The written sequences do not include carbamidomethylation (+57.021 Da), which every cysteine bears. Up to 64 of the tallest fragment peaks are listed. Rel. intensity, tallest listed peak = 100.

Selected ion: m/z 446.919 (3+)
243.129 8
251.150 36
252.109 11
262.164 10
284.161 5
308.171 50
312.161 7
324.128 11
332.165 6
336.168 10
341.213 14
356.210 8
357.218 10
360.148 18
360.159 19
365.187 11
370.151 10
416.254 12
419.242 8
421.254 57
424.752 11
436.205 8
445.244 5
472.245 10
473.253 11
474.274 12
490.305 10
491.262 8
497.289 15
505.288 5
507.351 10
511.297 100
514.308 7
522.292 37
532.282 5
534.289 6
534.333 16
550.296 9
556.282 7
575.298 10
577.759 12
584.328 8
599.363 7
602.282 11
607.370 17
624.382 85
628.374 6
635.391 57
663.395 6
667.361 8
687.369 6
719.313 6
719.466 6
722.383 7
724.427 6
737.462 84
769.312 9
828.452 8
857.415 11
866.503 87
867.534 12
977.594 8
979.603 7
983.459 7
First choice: MDILELLGHIGK
Reliability: probable, 90%
Other contenders: none in contention
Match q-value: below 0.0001
Protein: Peptidyl-prolyl cis-trans isomerase (BKM63_22940, A0A1J7BM28)
Location: 1-12
Measured neutral mass: 1337.735 Da
Order not shown by the fragments: M1-I3, G8-K12
Ion assignments:
511.297 → y5
624.382 → y6
737.462 → y7
866.503 → y8
979.603 → y9
490.305 → y9++
360.159 → b3
602.282 → b5
828.452 → b7
424.752 → y8-H2O++
332.165 → a3
308.171 → internal LGH
421.254 → internal LLGH

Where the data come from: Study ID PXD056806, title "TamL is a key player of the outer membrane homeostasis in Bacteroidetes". Sample: Flavobacterium johnsoniae. Recorded for this sample: medium: CYE medium. Proteins were digested with trypsin. Analysis was carried out on timsTOF Pro.